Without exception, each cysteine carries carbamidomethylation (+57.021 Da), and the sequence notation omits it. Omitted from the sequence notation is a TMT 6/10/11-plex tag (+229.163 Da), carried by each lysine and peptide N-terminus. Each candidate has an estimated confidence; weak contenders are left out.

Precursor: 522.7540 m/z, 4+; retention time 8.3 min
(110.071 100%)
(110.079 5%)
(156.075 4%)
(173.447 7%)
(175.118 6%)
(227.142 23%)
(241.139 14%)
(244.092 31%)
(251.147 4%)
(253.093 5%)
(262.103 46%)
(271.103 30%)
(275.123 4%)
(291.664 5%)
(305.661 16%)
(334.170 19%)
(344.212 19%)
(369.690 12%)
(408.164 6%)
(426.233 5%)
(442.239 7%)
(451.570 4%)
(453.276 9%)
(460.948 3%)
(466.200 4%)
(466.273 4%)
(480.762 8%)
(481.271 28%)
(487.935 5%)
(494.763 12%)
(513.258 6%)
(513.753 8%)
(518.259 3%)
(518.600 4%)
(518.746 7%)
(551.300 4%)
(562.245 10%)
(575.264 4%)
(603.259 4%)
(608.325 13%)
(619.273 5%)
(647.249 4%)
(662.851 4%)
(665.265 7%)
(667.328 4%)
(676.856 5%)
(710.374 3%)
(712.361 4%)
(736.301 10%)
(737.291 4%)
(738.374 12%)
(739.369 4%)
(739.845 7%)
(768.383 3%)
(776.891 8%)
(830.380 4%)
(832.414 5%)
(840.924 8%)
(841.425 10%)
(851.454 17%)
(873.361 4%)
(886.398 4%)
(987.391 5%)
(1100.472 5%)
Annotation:
m/z 110.071: imm. H
m/z 241.139: b2²⁺
m/z 253.093: y2-H2O
m/z 271.103: y2
m/z 275.123: int. HH
m/z 305.661: b3²⁺
m/z 334.170: b4²⁺
m/z 344.212: b1
m/z 369.690: b5²⁺
m/z 408.164: y3
m/z 426.233: b6²⁺
m/z 451.570: b10³⁺
m/z 453.276: a2
m/z 466.200: int. HAEQ
m/z 481.271: b2
m/z 494.763: b7²⁺
m/z 518.259: b12³⁺
m/z 551.300: b8²⁺
m/z 608.325: b9²⁺
m/z 619.273: y10²⁺
m/z 647.249: y5-H2O
m/z 665.265: y5
m/z 667.328: b4
m/z 676.856: b10²⁺
m/z 710.374: a5
m/z 712.361: b11²⁺
m/z 736.301: y6
m/z 738.374: b5
m/z 739.845: y13²⁺
m/z 768.383: b12-NH3²⁺
m/z 776.891: b12²⁺
m/z 832.414: b13-NH3²⁺
m/z 840.924: b13²⁺
m/z 841.425: b13²⁺ 13C
m/z 851.454: b6
m/z 873.361: y7
m/z 987.391: y8
m/z 1100.472: y9
Putative IDs:
  NHEGALHLNHAEQHHD [almost certain, 99%]
Precursor error: -0.7 ppm | Share of listed intensity explained: 66% | Cleavages seen: 14 of 15 | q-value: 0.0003 | Neutral mass: 2086.987 Da

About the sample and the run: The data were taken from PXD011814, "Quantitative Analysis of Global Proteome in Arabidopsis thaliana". Origin (species): Arabidopsis thaliana. Sample conditions: material: seedling. Digestion was done with trypsin. Mass spectrometer: Q Exactive. Fragmentation method: HCD.